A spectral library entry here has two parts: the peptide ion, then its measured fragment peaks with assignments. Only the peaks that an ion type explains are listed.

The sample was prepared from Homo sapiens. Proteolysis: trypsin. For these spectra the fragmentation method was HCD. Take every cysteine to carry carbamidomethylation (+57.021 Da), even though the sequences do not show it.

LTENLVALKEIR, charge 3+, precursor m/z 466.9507
(175.12, 11) y1
(187.15, 33) a2
(197.13, 7) b2-H2O
(200.14, 9) internal NL-CO
(203.10, 14) internal TE-CO
(215.14, 14) b2
(226.08, 7) internal EN-H2O
(228.14, 9) internal NL
(231.10, 20) internal TE
(244.09, 18) internal EN
(288.20, 32) y2
(327.20, 5) internal NLV
(339.17, 8) internal ENL-H2O
(345.14, 20) internal TEN
(357.18, 14) internal ENL
(365.24, 8) y6++
(414.77, 9) y7++
(417.25, 15) y3
(430.23, 6) a4
(440.22, 5) b4-H2O
(458.23, 11) b4
(471.31, 10) y8++
(519.82, 4) y9-NH3++
(528.34, 26) y9++
(545.34, 23) y4
(583.85, 13) y10-H2O++
(584.35, 14) y10-H2O++ isotope
(592.86, 43) y10++
(634.87, 5) y11-NH3++
(643.38, 60) y11++
(658.43, 31) y5
(729.47, 100) y6
(828.53, 62) y7
(941.62, 14) y8
(1055.67, 12) y9
Confidence in the match: high, 99%